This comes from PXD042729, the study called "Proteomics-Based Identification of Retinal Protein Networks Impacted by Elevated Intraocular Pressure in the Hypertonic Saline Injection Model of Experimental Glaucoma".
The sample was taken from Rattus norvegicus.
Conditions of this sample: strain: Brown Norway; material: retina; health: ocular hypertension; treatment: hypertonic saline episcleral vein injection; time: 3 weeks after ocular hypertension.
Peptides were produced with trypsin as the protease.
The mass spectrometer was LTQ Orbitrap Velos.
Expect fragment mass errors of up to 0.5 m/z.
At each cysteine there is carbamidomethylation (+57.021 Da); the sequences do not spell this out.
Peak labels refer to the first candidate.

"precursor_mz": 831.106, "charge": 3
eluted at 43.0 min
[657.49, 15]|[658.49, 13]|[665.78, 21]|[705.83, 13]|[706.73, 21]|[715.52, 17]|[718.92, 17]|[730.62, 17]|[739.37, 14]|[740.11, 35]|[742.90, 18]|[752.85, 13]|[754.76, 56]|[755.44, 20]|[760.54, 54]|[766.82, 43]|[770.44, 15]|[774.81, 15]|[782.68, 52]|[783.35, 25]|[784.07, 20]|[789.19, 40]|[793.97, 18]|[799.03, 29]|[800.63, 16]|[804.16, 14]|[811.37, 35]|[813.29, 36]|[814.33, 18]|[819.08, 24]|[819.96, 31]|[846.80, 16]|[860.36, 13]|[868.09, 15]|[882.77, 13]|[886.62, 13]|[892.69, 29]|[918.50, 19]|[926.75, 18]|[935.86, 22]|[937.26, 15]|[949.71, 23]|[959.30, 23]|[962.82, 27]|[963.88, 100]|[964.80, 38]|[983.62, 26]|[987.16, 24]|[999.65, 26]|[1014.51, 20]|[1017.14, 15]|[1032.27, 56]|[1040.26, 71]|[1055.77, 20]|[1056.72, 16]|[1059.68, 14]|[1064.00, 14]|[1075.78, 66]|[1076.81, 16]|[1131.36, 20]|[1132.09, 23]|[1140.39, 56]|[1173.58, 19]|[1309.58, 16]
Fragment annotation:
- 657.49: y6
- 813.29: y8 +GV
- 926.75: y9 +L
- 1055.77: y10 +E
- 963.88: y17++
- 1032.27: y18++ +H
- 1075.78: y19++ +S
- 1140.39: y20++ +E
- 760.54: y20+++
- 770.44: b7
- 1014.51: b9 +ED
- 718.92: b12++ +YMK
- 783.35: b13++ +E
- 782.68: b21+++
- 739.37: y13++ or y7-NH3
- 814.33: y8 13C
- 1056.72: y10 13C
Top candidate: LVESHGFEDYMKELGVGLALRK
ID confidence: confident, 99%
PTMs: none | Formula: C112H179N29O33S | Calculated monoisotopic mass: 2490.2941 Da | Explained intensity: 36% | Cleavages seen: 11 of 21 | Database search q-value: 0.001 | Species: Rattus norvegicus | Neutral mass: 2490.296 Da | Order taken from the database: L1-V2, G6-F7, E8-D9, Y10-K12, G15-V16, G17-R21